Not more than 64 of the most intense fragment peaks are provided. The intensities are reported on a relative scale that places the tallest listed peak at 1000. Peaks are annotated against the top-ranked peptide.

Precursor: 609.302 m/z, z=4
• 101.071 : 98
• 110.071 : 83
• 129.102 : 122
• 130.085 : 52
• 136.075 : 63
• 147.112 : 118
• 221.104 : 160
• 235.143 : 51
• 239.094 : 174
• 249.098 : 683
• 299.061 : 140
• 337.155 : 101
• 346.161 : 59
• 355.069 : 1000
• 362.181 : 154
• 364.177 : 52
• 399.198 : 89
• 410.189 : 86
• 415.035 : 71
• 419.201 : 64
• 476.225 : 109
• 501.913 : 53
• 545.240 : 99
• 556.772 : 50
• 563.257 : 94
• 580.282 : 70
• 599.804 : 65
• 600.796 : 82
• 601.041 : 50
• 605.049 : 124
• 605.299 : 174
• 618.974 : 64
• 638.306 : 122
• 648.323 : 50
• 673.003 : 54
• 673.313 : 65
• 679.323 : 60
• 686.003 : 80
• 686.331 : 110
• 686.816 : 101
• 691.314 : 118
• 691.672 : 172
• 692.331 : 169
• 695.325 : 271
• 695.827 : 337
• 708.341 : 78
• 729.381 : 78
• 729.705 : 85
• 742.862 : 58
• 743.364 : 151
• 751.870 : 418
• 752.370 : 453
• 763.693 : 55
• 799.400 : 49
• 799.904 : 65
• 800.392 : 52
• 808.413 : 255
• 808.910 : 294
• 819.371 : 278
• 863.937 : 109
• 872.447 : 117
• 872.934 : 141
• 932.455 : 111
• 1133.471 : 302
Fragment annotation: y1 (147.112), y3 (399.198), y6^2 (364.177), y9^2 (556.772), y10^2 (638.306), y11^2 (695.325), y12^2 (751.870), y13^2 (808.413), y14^2 (872.447), y18^3 (691.672), b2 (249.098), b3 (362.181), b4 (419.201), b5 (476.225), b6 (563.257), b7 (691.314), b7^2 (346.161), b8 (819.371), b8^2 (410.189), b9 (932.455), y1-H2O (129.102), y1-NH3 (130.085), y11-H2O^2 (686.331), y11-NH3^2 (686.816), y12-H2O^2 (742.862), y12-NH3^2 (743.364), y13-H2O^2 (799.400), y13-NH3^2 (799.904), y14-NH3^2 (863.937), b6-H2O (545.240), b7-H2O^2 (337.155), a2 (221.104), precursor-NH3^4 (605.049), Imm-Q (101.071), Imm-H (110.071), Imm-Y (136.075), precursor-NH3^4 M+1 (605.299), y11^2 M+1 (695.827), y12^2 M+1 (752.370), y13^2 M+1 (808.910)
Leading candidate: [-17.0265]-QHLGGSQQLLNYKQEGRDHDK (0.99)
Elemental formula: C103H160N34O35 | Cleavages seen: 14 of 20 | Species: Homo sapiens

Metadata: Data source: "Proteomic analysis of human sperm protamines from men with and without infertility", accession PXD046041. Sample origin: Homo sapiens. Sample conditions: material: sperm; extract: acid-extracted protamines, gel bands of protamine 1 and 2. Digest: trypsin. Instrument: Orbitrap Fusion Lumos.